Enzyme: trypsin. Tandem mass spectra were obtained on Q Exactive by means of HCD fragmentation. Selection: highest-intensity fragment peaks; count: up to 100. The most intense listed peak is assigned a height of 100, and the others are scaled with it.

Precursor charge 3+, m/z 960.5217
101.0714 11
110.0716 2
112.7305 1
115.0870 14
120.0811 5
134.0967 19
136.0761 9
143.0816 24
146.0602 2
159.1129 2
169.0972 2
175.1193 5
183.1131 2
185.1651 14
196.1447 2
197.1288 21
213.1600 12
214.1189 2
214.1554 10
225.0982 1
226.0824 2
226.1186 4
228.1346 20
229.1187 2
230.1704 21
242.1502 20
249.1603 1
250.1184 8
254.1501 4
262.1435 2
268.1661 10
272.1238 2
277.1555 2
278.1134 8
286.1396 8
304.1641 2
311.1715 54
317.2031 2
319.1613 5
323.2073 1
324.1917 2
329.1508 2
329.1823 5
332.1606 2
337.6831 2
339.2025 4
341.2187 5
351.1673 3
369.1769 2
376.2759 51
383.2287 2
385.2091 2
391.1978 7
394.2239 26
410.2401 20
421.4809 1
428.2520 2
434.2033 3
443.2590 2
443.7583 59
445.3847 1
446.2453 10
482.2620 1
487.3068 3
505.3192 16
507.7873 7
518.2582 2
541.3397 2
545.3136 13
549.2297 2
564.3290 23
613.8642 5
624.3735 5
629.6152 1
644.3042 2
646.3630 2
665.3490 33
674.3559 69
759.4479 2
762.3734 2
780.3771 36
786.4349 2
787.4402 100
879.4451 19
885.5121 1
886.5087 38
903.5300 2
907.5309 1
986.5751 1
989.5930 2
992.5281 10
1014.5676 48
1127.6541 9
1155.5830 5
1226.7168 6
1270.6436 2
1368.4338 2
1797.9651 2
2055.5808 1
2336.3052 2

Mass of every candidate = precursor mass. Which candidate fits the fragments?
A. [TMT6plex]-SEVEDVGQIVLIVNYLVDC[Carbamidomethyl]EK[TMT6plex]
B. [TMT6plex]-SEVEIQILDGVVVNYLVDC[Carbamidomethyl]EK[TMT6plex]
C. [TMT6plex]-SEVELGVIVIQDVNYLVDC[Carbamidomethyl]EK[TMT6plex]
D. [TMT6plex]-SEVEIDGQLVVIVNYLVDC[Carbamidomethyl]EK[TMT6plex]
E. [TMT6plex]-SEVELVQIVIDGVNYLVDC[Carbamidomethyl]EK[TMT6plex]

Option E.

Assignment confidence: 99%
Interpreted peaks:
y1+: 376.2759
y2+: 505.3192
y3+: 665.3490
y4+: 780.3771
y5+: 879.4451
y6+: 992.5281
y7+: 1155.5830
b1+: 317.2031
b2+: 446.2453
b3+: 545.3136
b4+: 674.3559
b5+: 787.4402
b6+: 886.5087
b7+: 1014.5676
b8+: 1127.6541
b9+: 1226.7168
y2-H2O+: 487.3068
y4-H2O+: 762.3734
a4+: 646.3630
a5+: 759.4479
a7+: 986.5751
internal LV-CO: 185.1651
internal LV: 213.1600
internal VN: 214.1189
internal QI-CO: 214.1554
internal VQ: 228.1346
internal EV: 229.1187
internal QI: 242.1502
internal YL-CO: 249.1603
internal NY-CO: 250.1184
internal DGV: 272.1238
internal YL: 277.1555
internal NY: 278.1134
internal IDG: 286.1396
internal LVQ: 341.2187
internal VIDG: 385.2091
internal NYL: 391.1978
internal GVNY: 434.2033
immonium Q: 101.0714
immonium Y: 136.0761
tag ion: 230.1704